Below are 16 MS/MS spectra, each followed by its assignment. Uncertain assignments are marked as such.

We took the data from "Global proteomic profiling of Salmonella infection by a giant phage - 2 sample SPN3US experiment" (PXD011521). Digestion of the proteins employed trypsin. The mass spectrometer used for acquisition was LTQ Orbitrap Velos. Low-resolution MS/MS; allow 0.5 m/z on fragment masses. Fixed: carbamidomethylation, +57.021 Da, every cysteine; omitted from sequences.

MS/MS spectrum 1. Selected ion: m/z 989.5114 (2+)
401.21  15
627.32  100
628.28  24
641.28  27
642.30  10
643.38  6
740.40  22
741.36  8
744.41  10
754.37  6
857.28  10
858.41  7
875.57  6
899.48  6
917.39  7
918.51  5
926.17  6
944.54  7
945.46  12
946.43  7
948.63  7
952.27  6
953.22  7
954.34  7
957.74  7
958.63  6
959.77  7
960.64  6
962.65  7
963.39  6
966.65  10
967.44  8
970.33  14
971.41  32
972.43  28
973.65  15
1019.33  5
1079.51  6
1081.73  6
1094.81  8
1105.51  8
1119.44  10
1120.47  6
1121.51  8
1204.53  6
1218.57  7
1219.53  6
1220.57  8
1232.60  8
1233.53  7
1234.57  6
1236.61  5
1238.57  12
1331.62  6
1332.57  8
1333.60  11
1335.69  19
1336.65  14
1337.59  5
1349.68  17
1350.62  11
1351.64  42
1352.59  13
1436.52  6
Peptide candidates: no reliable match

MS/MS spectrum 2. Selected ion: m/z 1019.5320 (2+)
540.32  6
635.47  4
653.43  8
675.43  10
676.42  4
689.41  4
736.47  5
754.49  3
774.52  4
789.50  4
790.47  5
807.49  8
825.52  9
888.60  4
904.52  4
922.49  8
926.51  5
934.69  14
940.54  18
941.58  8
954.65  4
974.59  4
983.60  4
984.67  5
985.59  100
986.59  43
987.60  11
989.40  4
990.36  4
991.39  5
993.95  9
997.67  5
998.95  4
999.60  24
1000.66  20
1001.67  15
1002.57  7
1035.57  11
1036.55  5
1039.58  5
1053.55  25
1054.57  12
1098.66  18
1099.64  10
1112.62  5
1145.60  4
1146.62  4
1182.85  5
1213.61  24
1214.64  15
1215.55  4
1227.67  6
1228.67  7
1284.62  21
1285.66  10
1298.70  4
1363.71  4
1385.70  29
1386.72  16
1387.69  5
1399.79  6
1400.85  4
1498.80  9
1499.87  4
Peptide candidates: {"LGPE[Methyl]EITADIPNVGEAALSK": "45%", "LGPEE[Methyl]ITADIPNVGEAALSK": "45%"}
Localization is not certain.
Ions assigned (best match): 540.32 b5; 635.47 b6-H2O; 653.43 b6; 675.43 y7; 676.42 y7 iso1; 736.47 b7-H2O; 754.49 b7; 774.52 y8; 807.49 b8-H2O; 825.52 b8; 888.60 y9; 922.49 b9-H2O; 934.69 y18++; 940.54 b9; 941.58 b9 iso1; 985.59 y10; 986.59 y10 iso1; 1035.57 b10-H2O; 1036.55 b10-H2O iso1; 1053.55 b10; 1054.57 b10 iso1; 1098.66 y11; 1099.64 y11 iso1; 1213.61 y12; 1214.64 y12 iso1; 1284.62 y13; 1285.66 y13 iso1; 1363.71 b13; 1385.70 y14; 1386.72 y14 iso1; 1498.80 y15; 1499.87 y15 iso1

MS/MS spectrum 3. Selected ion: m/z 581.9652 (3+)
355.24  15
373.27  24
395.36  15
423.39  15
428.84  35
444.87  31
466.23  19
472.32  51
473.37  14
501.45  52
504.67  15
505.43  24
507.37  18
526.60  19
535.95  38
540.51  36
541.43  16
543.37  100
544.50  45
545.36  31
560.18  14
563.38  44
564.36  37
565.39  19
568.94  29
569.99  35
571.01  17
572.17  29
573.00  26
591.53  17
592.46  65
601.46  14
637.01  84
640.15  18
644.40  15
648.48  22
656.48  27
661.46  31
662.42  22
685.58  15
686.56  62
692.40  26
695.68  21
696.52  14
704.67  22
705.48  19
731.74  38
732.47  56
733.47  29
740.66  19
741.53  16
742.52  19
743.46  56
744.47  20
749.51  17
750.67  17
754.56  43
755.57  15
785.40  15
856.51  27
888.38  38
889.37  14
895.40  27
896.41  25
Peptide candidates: {"[Acetyl]-M[Oxidation]EFPEPVISIAVEPK": "80%"}
Ions assigned: 355.24 y3-H2O; 373.27 y3; 428.84 y8++; 444.87 b7++; 466.23 b3; 472.32 y4; 473.37 y4 iso1; 501.45 b8++; 535.95 b9-H2O++; 543.37 y5; 544.50 y5 iso1; 563.38 b4; 591.53 y11++; 592.46 b10-H2O++; 601.46 b10++; 637.01 b11++; 640.15 y12++; 656.48 y6; 686.56 b12++; 743.46 y7; 744.47 y7 iso1; 856.51 y8; 888.38 b7; 889.37 b7 iso1

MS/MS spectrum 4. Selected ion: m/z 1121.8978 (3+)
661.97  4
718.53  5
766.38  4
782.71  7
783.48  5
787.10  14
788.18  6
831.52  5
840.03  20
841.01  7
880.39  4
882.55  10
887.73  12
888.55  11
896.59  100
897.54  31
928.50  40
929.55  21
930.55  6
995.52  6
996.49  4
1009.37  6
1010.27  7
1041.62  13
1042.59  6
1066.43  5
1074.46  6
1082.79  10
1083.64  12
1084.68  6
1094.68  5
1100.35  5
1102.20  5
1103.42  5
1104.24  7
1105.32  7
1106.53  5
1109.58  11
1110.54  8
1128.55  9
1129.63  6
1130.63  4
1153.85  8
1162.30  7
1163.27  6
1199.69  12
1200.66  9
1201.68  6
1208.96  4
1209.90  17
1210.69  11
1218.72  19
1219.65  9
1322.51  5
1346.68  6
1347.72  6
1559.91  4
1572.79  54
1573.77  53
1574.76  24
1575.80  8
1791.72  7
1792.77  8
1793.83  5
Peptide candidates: {"HHQTYVNN[Deamidated]ANAALENLPEFASLPVEELITK": "55%", "HHQTYVN[Deamidated]NANAALENLPEFASLPVEELITK": "25%", "HHQTYVNNAN[Deamidated]AALENLPEFASLPVEELITK": "10%", "HHQ[Deamidated]TYVNNANAALENLPEFASLPVEELITK": "5%"}
Localization is not certain.
Ions assigned (best match): 766.38 b6; 787.10 y14++; 831.52 y7; 840.03 b15++; 880.39 b7; 887.73 b16-H2O++ or b16-NH3++; 896.59 b16++; 928.50 y8; 929.55 y8 iso1; 995.52 b8; 996.49 b8 iso1; 1009.37 b18++; 1041.62 y9; 1042.59 y9 iso1; 1066.43 b9; 1082.79 b19++; 1109.58 b20-H2O++; 1128.55 y10; 1129.63 y10 iso1; 1199.69 y11; 1200.66 y11 iso1; 1209.90 b22-H2O++ or b22-NH3++; 1218.72 b22++; 1322.51 b12; 1346.68 y12; 1347.72 y12 iso1; 1572.79 y14; 1573.77 y14 iso1; 1791.72 b16; 1792.77 b16 iso1

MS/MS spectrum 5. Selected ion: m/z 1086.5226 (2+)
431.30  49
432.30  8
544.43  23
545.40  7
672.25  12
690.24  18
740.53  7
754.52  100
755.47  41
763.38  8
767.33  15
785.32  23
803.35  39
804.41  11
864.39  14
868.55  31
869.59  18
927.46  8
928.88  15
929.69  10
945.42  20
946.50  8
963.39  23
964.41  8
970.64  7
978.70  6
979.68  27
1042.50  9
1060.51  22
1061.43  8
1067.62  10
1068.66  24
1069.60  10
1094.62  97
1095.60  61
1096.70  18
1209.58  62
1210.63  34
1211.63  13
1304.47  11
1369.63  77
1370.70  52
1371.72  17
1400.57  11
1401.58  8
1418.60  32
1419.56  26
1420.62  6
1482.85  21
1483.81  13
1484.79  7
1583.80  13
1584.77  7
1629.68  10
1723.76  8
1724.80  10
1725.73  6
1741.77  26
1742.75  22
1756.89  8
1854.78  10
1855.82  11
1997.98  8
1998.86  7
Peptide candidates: {"DVTTGDTLCDPENPIILE[Methyl]R": "90%"}
PTMs: methylation on E18
Elemental formula: C91H150N24O35S
Calculated mass: 2171.0416 Da
Matched intensity: 84%
Ions assigned: 431.30 y3; 432.30 y3 iso1; 544.43 y4; 545.40 y4 iso1; 672.25 b7-H2O; 690.24 b7; 754.52 y6; 755.47 y6 iso1; 785.32 b8-H2O; 803.35 b8; 804.41 b8 iso1; 868.55 y7; 869.59 y7 iso1; 928.88 y16++; 945.42 b9-H2O; 946.50 b9-H2O iso1; 963.39 b9; 964.41 b9 iso1; 970.64 y17-H2O++; 979.68 y17++; 1060.51 b10-H2O; 1094.62 y9; 1095.60 y9 iso1; 1209.58 y10; 1210.63 y10 iso1; 1304.47 b12; 1369.63 y11; 1370.70 y11 iso1; 1400.57 b13-H2O; 1418.60 b13; 1419.56 b13 iso1; 1482.85 y12; 1483.81 y12 iso1; 1583.80 y13; 1584.77 y13 iso1; 1723.76 b16-H2O; 1724.80 b16-NH3; 1725.73 b16-NH3 iso1; 1741.77 b16; 1742.75 b16 iso1; 1854.78 b17; 1855.82 b17 iso1; 1997.98 b18; 1998.86 b18 iso1

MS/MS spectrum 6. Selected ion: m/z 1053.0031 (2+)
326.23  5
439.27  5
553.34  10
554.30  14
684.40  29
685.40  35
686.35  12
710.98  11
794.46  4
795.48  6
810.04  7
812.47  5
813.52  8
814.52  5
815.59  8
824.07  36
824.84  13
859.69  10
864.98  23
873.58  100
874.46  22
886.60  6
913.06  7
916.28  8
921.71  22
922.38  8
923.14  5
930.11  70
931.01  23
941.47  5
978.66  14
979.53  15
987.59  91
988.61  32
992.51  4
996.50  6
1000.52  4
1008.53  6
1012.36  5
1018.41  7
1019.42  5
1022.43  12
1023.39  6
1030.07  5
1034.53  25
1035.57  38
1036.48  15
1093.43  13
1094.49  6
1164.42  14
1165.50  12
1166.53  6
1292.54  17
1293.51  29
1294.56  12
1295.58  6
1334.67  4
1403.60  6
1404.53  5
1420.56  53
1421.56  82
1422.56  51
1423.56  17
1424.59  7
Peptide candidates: {"VYAGNEHNHAAQ[Deamidated]QPQVLDI": "55%", "VYAGNEHNHAAQQ[Deamidated]PQVLDI": "25%", "VYAGNEHNHAAQQPQ[Deamidated]VLDI": "15%"}
Localization is not certain.
Ions assigned (best match): 684.40 y6; 794.46 y7-H2O; 795.48 y7-NH3; 812.47 y7; 824.07 b15++; 873.58 b16++; 886.60 y16++; 922.38 y17++; 930.11 b17++; 941.47 y8; 987.59 b18++; 1012.36 y9; 1022.43 b9; 1023.39 b9 iso1; 1093.43 b10; 1094.49 b10 iso1; 1164.42 b11; 1165.50 b11 iso1; 1293.51 b12; 1294.56 b12 iso1; 1334.67 y12; 1403.60 b13-H2O; 1421.56 b13; 1422.56 b13 iso1

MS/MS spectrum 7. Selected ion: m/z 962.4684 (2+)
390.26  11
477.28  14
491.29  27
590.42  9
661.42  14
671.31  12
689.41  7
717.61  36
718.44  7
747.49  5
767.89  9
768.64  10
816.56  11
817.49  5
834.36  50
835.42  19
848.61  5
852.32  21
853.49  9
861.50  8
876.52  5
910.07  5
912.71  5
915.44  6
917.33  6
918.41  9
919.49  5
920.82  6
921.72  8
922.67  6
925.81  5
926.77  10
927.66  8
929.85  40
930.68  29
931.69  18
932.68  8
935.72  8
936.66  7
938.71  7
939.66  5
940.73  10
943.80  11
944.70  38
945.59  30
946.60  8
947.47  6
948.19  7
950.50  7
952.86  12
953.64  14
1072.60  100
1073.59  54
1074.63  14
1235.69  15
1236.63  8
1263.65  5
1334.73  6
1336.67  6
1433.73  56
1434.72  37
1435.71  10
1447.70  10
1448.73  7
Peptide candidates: {"[Delta:H(2)C(2)]-TFDTPTYPNSLALSADGK": "85%"}
PTMs: an acetaldehyde adduct on the N-terminus
Calculated mass: 1922.9262 Da
Matched intensity: 59%
Ions assigned: 390.26 y4 or b3; 477.28 y5; 491.29 b4; 590.42 y6; 661.42 y7; 671.31 b6-H2O; 689.41 b6; 717.61 y14++; 767.89 y15++; 816.56 y16-H2O++; 834.36 b7-H2O; 835.42 b7-H2O iso1; 852.32 b7; 853.49 b7 iso1; 861.50 y9; 953.64 precursor-H2O++; 1072.60 y11; 1073.59 y11 iso1; 1235.69 y12; 1236.63 y12 iso1; 1263.65 b11; 1334.73 b12; 1336.67 y13; 1433.73 y14; 1434.72 y14 iso1; 1447.70 b13; 1448.73 b13 iso1

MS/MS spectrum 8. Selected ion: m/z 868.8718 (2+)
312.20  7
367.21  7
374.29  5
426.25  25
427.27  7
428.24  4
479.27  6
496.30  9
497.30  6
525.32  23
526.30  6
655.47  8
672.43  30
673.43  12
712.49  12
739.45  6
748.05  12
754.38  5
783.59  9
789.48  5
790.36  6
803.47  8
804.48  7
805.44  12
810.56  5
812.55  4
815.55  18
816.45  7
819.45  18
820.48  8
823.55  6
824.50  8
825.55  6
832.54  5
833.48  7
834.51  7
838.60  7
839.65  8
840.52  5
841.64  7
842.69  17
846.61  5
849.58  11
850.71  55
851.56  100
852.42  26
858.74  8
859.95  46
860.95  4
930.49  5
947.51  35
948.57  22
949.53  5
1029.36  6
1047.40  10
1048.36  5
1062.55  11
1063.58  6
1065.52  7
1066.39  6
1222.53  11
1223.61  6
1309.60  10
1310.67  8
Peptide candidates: {"[Acetyl]-EAANSCDQFFVNHR": "85%"}
PTMs: acetylation on the N-terminus
Elemental formula: C73H105N23O25S
Calculated mass: 1735.7373 Da
Matched intensity: 45%
Ions assigned: 312.20 y2; 426.25 y3; 427.27 y3 iso1; 428.24 b4; 525.32 y4; 526.30 y4 iso1; 672.43 y5; 673.43 y5 iso1; 712.49 y11++; 748.05 y12++; 783.59 y13++; 790.36 b7; 819.45 y6; 820.48 y6 iso1; 859.95 precursor-H2O++; 930.49 y7-NH3; 947.51 y7; 948.57 y7 iso1; 1047.40 b9-H2O; 1062.55 y8; 1063.58 y8 iso1; 1065.52 b9; 1222.53 y9; 1223.61 y9 iso1; 1309.60 y10; 1310.67 y10 iso1

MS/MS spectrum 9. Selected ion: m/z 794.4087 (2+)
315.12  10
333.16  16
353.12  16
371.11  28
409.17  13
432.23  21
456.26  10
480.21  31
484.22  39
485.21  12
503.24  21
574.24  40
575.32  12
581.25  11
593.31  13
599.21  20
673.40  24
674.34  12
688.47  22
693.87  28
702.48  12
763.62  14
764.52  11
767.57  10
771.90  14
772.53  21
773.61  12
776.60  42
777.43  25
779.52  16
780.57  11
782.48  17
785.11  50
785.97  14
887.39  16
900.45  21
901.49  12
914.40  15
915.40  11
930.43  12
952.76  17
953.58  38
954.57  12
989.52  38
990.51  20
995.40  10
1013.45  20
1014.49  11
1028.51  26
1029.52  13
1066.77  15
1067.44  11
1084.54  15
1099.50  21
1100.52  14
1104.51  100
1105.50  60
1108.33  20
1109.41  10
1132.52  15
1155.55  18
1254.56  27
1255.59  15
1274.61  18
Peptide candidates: {"SLTDAAQQVVAAVEGK at M+1": "75%", "SLTDAAQ[Deamidated]QVVAAVEGK": "10%"}
Either deamidation, or the instrument picked a heavier isotope.
Ions assigned (best match): 315.12 y3-H2O; 333.16 y3; 432.23 y4; 503.24 y5; 574.24 y6; 575.32 y6 iso1; 673.40 y7; 674.34 y7 iso1; 693.87 y14++; 772.53 y8; 773.61 y8 iso1; 785.11 precursor-H2O++; 900.45 y9; 901.49 y9 iso1; 914.40 b9; 915.40 b9 iso1; 995.40 b10-H2O; 1013.45 b10; 1014.49 b10 iso1; 1028.51 y10; 1029.52 y10 iso1; 1067.44 b11-NH3; 1084.54 b11; 1099.50 y11; 1100.52 y11 iso1; 1155.55 b12; 1254.56 b13; 1255.59 b13 iso1

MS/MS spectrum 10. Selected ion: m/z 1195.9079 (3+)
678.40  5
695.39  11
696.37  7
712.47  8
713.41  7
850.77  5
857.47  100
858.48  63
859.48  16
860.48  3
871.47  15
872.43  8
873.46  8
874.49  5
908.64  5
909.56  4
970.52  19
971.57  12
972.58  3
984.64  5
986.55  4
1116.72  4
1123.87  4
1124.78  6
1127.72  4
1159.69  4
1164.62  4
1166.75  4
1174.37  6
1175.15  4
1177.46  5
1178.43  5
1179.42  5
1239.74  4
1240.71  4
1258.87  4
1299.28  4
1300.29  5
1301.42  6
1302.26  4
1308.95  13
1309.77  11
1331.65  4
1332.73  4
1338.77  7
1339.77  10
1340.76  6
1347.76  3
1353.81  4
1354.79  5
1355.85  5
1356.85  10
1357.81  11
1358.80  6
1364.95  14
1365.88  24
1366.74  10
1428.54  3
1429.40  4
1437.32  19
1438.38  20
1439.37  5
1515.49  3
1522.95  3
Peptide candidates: {"EANNLGIPVFAIVDTNSDP[Oxidation]DGVDFVIPGNDDAIR": "35%"}
Ions assigned: 695.39 b7-NH3; 712.47 b7; 857.47 y8; 858.48 y8 iso1; 908.64 b9; 970.52 y9; 971.57 y9 iso1; 1124.78 y21++; 1239.74 b12; 1308.95 b25++; 1331.65 y12; 1338.77 b13; 1339.77 y25++; 1522.95 y29++

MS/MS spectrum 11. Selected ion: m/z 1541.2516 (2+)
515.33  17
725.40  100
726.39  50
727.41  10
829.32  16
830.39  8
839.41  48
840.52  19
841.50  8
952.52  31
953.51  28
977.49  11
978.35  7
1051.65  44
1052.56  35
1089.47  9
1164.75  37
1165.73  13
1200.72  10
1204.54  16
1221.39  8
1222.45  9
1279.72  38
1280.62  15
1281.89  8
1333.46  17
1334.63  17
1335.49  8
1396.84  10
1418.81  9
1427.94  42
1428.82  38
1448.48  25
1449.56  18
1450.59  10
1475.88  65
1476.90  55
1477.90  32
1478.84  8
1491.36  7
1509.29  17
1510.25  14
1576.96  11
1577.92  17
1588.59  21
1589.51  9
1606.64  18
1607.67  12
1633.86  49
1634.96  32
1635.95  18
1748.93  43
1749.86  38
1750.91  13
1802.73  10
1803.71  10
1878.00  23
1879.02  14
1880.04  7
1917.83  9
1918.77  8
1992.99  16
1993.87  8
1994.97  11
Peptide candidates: {"INPIEDM[Oxidation]PYDEN[Deamidated]GTPVDIVLNPLGVPSR": "90%", "INP[Oxidation]IEDMPYDEN[Deamidated]GTPVDIVLNPLGVPSR": "5%"}
Localization is not certain.
PTMs: oxidation on M7 and deamidation on N12
Elemental formula: C135H213N33O47S
Calculated mass: 3080.5012 Da
Matched intensity: 79%
Ions assigned (best match): 515.33 y5; 725.40 y7; 726.39 y7 iso1; 829.32 b7; 830.39 b7 iso1; 839.41 y8; 840.52 y8 iso1; 952.52 y9; 1051.65 y10; 1052.56 y10 iso1; 1089.47 b9; 1164.75 y11; 1165.73 y11 iso1; 1200.72 y22++; 1204.54 b10; 1279.72 y12; 1280.62 y12 iso1; 1333.46 b11; 1334.63 b11 iso1; 1418.81 y26-H2O++; 1427.94 y26++; 1448.48 b12; 1449.56 b12 iso1; 1475.88 y14; 1476.90 y14 iso1; 1576.96 y15; 1588.59 b14-H2O; 1589.51 b14-H2O iso1; 1606.64 b14; 1607.67 b14 iso1; 1633.86 y16; 1634.96 y16 iso1; 1748.93 y17; 1749.86 y17 iso1; 1802.73 b16; 1803.71 b16 iso1; 1878.00 y18; 1879.02 y18 iso1; 1917.83 b17; 1918.77 b17 iso1; 1992.99 y19; 1993.87 y19 iso1

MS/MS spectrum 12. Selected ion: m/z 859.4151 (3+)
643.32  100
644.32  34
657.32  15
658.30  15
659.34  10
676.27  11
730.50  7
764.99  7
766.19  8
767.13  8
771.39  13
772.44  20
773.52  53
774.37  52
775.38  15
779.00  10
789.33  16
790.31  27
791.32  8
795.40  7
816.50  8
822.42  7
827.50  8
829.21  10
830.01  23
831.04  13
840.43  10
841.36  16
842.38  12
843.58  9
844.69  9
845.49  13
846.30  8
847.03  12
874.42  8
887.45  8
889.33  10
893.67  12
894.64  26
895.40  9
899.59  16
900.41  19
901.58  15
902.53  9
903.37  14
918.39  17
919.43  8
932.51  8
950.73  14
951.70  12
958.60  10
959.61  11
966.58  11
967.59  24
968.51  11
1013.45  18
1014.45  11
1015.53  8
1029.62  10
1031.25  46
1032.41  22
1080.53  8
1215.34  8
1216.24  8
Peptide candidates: {"TTDVTGTIELPE[Methyl]GVEMVM[Oxidation]PGDNIK": "25%", "TTDVTGTIELPEGVE[Methyl]MVM[Oxidation]PGDNIK": "10%"}
Localization is not certain.
Ions assigned (best match): 643.32 y6; 644.32 y6 iso1; 676.27 b7; 773.52 y14++; 779.00 b15++; 789.33 b8; 790.31 y7; 791.32 y7 iso1; 830.01 y15++; 889.33 y8; 894.64 y16++; 900.41 b9-H2O; 918.39 b9; 919.43 b9 iso1; 967.59 b18++; 1013.45 b10-H2O; 1014.45 b10-H2O iso1; 1080.53 y20++

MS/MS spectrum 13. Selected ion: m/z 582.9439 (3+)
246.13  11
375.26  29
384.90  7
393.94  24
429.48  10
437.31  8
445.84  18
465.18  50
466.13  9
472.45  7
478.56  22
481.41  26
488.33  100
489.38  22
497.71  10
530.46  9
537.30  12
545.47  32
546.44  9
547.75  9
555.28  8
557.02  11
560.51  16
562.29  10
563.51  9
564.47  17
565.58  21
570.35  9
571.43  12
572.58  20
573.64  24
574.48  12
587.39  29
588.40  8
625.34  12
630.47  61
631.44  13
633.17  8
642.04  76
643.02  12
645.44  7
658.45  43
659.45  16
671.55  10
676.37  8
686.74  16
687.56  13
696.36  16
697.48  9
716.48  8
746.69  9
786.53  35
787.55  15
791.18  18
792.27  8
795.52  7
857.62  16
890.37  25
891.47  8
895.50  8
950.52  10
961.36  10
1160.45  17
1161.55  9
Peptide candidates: {"YDDAPNN[Deamidated]VAQAVIEAR": "75%", "YDDAPN[Deamidated]NVAQAVIEAR": "25%"}
Localization is not certain.
Ions assigned (best match): 246.13 y2; 375.26 y3; 393.94 y7++; 429.48 y8++; 445.84 b8++; 465.18 b4; 466.13 b4 iso1; 472.45 b9-H2O++; 481.41 b9++; 488.33 y4; 489.38 y4 iso1; 545.47 b10++; 562.29 b5; 570.35 y5-NH3; 587.39 y5; 588.40 y5 iso1; 630.47 b12++; 642.04 y12++; 658.45 y6; 659.45 y6 iso1; 676.37 b6; 786.53 y7; 787.55 y7 iso1; 857.62 y8; 890.37 b8; 891.47 b8 iso1; 961.36 b9; 1160.45 b11; 1161.55 b11 iso1

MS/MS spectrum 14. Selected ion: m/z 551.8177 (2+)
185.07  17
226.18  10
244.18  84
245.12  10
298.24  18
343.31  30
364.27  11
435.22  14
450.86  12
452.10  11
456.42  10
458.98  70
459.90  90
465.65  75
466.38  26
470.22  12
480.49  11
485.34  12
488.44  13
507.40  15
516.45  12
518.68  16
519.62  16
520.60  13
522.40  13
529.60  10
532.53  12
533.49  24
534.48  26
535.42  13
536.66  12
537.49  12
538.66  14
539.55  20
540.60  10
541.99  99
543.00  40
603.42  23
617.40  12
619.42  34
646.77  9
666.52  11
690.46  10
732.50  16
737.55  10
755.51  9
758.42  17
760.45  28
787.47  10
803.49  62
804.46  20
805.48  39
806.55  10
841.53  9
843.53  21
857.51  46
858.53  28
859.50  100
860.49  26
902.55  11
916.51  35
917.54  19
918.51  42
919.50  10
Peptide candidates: {"AILWM[Dioxidation]IVPK": "85%"}
PTMs: dioxidation on M5
Elemental formula: C53H87N11O12S
Calculated mass: 1101.6256 Da
Matched intensity: 38%
Ions assigned: 185.07 b2; 226.18 y2-H2O; 244.18 y2; 298.24 b3; 343.31 y3; 456.42 y4; 459.90 y7++; 466.38 b4-H2O; 516.45 y8++; 619.42 y5; 760.45 b6; 805.48 y6; 806.55 y6 iso1; 841.53 b7-H2O; 859.50 b7; 860.49 b7 iso1; 918.51 y7; 919.50 y7 iso1

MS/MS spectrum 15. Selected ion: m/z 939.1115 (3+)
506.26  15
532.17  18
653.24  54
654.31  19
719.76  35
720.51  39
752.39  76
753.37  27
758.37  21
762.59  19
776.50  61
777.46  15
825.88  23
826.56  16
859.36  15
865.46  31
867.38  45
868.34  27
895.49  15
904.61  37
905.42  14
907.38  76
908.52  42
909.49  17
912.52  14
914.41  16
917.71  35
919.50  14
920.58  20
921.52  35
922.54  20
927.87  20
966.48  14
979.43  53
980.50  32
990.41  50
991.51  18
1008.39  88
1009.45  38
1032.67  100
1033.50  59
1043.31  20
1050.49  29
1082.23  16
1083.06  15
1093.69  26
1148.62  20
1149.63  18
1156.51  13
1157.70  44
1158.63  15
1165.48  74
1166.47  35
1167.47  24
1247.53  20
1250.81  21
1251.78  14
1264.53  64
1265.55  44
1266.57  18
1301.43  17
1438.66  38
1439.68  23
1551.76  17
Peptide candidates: {"YPLADYALTPDM[Oxidation]AIVDANLVM[Dioxidation]DMPK": "15%", "YPLADYALTPDM[Oxidation]AIVDANLVMDM[Dioxidation]PK": "15%", "YPLADYALTP[Oxidation]DMAIVDANLVMDM[Dioxidation]PK": "5%"}
Localization is not certain.
Ions assigned (best match): 653.24 y5; 654.31 y5 iso1; 719.76 b13++; 752.39 y6; 753.37 y6 iso1; 776.50 b14++; 825.88 b15++; 865.46 y7; 895.49 y16-H2O++; 904.61 y16++; 907.38 b8; 908.52 b8 iso1; 979.43 y8; 980.50 y8 iso1; 1008.39 b9; 1009.45 b9 iso1; 1032.67 b19++; 1050.49 y9; 1082.23 b20++; 1165.48 y10; 1166.47 y10 iso1; 1247.53 y11-NH3; 1264.53 y11; 1265.55 y11 iso1; 1438.66 b13; 1439.68 b13 iso1; 1551.76 b14

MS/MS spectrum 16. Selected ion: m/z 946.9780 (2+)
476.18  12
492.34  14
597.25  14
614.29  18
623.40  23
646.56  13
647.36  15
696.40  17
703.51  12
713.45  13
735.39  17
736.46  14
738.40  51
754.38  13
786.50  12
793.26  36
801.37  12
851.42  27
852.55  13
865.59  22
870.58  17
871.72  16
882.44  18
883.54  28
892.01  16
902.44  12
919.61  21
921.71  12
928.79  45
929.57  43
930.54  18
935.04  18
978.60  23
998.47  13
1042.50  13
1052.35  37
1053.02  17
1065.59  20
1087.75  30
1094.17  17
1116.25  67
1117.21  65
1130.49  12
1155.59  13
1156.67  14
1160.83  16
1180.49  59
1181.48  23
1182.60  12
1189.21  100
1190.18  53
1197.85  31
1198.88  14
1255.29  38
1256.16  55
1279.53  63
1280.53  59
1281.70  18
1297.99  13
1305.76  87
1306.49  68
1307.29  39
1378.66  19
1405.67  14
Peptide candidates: {"LTN[Deamidated]ANVVDDVIDFMLGR": "55%", "LTNAN[Deamidated]VVDDVIDFMLGR": "30%"}
Localization is not certain.
Ions assigned (best match): 476.18 y4; 597.25 b6-NH3; 614.29 b6; 623.40 y5; 696.40 b7-NH3; 713.45 b7; 738.40 y6; 851.42 y7; 852.55 y7 iso1; 1042.50 b10; 1065.59 y9; 1155.59 b11; 1180.49 y10; 1181.48 y10 iso1; 1279.53 y11; 1280.53 y11 iso1; 1378.66 y12